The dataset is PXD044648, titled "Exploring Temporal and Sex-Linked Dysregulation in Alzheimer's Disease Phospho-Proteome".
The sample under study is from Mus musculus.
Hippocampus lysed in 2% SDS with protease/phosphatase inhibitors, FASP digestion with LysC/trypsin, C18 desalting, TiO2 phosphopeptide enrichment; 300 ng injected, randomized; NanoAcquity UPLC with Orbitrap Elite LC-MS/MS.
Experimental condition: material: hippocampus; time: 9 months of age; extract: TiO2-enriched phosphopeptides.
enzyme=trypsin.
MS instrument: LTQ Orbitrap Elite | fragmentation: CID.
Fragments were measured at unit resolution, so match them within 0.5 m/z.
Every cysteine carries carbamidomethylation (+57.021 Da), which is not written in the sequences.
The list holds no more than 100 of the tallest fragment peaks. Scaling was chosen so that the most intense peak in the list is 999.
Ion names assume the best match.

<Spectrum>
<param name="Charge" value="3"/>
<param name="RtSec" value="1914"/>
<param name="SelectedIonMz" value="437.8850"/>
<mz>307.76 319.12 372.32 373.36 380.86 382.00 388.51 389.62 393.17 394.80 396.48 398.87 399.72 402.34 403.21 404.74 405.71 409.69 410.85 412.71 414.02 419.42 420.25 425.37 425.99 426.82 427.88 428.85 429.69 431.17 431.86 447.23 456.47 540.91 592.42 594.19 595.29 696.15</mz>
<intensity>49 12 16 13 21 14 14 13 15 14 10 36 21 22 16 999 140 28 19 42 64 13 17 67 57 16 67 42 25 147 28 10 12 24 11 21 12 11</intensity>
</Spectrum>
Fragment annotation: 307.76 = y5^2
Best candidate: QYM(ox)QMLPKEK
Probability correct: 0.40
Other possibilities: QYMQM(ox)LPKEK (0.40)
Same sequence; the site is what is uncertain.
Neutral mass: 1310.633 Da